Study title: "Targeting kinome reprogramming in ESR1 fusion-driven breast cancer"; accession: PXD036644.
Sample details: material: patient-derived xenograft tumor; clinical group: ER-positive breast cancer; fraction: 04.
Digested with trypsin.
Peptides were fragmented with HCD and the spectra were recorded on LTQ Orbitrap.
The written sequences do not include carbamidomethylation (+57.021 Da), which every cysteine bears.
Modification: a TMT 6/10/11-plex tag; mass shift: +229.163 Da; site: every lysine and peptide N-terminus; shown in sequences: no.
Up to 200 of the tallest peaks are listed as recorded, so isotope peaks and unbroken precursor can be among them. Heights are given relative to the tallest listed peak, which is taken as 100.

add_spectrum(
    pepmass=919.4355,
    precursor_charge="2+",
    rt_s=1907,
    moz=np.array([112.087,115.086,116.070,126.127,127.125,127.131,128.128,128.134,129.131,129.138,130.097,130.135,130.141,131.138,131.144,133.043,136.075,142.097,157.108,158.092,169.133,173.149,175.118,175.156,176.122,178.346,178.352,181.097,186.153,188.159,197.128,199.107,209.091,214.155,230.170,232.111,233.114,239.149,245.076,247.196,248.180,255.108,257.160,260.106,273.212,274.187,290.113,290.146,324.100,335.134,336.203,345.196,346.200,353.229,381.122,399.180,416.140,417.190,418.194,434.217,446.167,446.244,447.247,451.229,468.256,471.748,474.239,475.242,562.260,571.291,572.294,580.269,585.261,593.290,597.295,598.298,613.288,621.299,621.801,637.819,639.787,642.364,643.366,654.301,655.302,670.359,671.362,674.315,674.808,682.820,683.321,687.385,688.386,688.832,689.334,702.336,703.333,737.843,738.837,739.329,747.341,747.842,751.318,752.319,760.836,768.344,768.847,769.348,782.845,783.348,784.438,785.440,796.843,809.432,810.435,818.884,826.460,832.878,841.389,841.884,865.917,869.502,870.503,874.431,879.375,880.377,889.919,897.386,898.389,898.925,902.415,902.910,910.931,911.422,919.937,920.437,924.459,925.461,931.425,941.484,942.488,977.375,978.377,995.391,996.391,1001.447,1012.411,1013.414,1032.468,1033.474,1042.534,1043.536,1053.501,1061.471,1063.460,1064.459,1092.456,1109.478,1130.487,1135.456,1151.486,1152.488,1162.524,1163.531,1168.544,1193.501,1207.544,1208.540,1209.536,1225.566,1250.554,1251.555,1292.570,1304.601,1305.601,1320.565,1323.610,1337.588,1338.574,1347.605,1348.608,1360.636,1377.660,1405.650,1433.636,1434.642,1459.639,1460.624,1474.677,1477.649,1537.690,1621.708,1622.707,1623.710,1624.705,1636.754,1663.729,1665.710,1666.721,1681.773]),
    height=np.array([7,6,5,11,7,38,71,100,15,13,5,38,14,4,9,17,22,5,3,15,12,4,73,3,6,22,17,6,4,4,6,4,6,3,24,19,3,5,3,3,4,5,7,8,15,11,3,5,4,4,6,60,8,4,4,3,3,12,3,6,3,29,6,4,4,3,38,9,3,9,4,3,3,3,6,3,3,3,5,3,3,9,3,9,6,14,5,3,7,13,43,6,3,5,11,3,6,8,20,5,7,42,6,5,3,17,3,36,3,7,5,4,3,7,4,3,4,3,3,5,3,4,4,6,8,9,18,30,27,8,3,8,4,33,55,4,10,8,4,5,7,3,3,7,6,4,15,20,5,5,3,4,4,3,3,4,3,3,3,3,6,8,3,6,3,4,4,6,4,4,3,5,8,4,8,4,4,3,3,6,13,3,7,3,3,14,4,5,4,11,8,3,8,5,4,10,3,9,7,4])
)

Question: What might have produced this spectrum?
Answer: DEPVRDENGYCVR
Match confidence: confident

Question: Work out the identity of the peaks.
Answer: y1 +R = 175.118, y2 +V = 274.187, y3 +C = 434.217, y5 +GY = 654.301, y6 +N = 768.344, y7 +E = 897.386, y8 +D = 1012.411, y11(2+) +PVR = 682.820, y12(2+) +E = 747.341, b1 +D = 345.196, b2 +E = 474.239, b3 +P = 571.291, b4 +V = 670.359, b5 +R = 826.460, b6 +D = 941.484, b9(2+) +ENG = 621.299, b11(2+) +YC = 782.845, y1-H2O = 157.108, y1-NH3 = 158.092, y2-NH3 = 257.160, y3-NH3 = 417.190, y6-NH3 = 751.318, y7-H2O = 879.375, y8-NH3 = 995.391, y9-NH3 = 1151.486, y10-NH3 = 1250.554, y11-NH3 = 1347.605, b5-NH3 = 809.432, b6-NH3 = 924.459, b7-NH3 = 1053.501, a2 = 446.244, a4 = 642.364, parent-NH3(2+) = 910.931, int. PV-CO = 169.133, int. PV = 197.128, int. CV-CO = 232.111, int. DE = 245.076, int. CV = 260.106, int. YC = 324.100, int. NGY = 335.134, int. PVR = 353.229, int. GYC = 381.122, int. DENG = 416.140, int. PVRD = 468.256, int. PVRDE = 597.295, imm R-NH3 = 112.087, imm C(cam) = 133.043, imm Y = 136.075, whole tag = 230.170, reporter ion = 126.127, reporter ion = 127.125, reporter ion = 127.131, reporter ion = 128.128, reporter ion = 128.134, reporter ion = 129.131, reporter ion = 129.138, reporter ion = 130.135, reporter ion = 130.141, reporter ion = 131.138, reporter ion = 131.144, y1+i = 176.122, int. CV-CO+i = 233.114, b1+i = 346.200, y3-NH3+i = 418.194, a2+i = 447.247, b2+i = 475.242, b3+i = 572.294, int. PVRDE+i = 598.298, a4+i = 643.366, y5+i = 655.302, b4+i = 671.362, y6-NH3+i = 752.319, b5-NH3+i = 810.435, y7+i = 898.389, b6-NH3+i = 925.461, y8-NH3+i = 996.391, y9-NH3+i = 1152.488